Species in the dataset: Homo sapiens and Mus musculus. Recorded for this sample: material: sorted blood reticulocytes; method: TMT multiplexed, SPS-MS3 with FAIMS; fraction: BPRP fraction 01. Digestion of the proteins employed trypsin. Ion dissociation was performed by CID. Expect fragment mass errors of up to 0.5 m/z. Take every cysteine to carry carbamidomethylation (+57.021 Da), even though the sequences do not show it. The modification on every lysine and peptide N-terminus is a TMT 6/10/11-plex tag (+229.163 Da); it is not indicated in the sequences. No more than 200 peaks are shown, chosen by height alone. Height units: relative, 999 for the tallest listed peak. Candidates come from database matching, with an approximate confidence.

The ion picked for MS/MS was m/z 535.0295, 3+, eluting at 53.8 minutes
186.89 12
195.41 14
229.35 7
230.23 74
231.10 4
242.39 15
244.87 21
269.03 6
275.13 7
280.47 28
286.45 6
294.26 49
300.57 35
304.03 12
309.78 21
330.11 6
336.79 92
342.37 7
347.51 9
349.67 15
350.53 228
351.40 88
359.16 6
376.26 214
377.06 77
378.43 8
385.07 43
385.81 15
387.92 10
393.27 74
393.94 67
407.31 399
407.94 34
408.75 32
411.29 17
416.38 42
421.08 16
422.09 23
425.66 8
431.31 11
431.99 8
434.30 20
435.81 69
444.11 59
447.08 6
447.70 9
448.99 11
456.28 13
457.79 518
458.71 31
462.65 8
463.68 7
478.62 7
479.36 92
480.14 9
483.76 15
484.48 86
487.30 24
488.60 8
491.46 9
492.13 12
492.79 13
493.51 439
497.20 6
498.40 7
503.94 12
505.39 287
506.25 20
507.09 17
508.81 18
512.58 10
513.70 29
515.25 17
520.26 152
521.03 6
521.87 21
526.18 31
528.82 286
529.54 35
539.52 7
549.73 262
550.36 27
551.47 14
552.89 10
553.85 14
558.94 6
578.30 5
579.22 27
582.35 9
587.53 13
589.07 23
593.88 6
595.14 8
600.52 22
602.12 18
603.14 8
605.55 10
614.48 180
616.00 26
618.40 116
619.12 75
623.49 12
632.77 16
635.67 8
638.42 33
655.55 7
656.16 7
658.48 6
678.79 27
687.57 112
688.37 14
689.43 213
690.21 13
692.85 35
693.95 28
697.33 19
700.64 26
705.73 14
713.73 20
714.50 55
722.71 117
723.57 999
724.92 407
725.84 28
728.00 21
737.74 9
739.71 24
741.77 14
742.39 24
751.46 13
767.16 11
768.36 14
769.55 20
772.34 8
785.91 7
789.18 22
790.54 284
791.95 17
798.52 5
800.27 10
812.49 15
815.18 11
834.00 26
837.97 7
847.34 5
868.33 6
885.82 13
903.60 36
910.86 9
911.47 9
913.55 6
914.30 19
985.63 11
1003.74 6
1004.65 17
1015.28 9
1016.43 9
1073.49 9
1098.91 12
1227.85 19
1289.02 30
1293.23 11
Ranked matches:
1. KLLTALEK [95%]
PTMs: only the fixed ones
Elemental formula: C66[13C]12H138N13[15N]3O18
Calculated monoisotopic mass: 1602.0689 Da
Precursor mass error: -1.4 ppm
Share of listed intensity explained: 40%
Bond coverage: 7 of 7
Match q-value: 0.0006
Precursor neutral mass: 1602.067 Da
Interpreted peaks:
294.26,b1++
309.78,y3++
376.26,y1
377.06,y1 M+1
407.31,b3++
457.79,b4++
484.48,b5-H2O++
487.30,y2-H2O
493.51,b5++
505.39,y2
506.25,y2 M+1
549.73,b6++
614.48,b7++
618.40,y3
689.43,y4
700.64,b2
790.54,y5
903.60,y6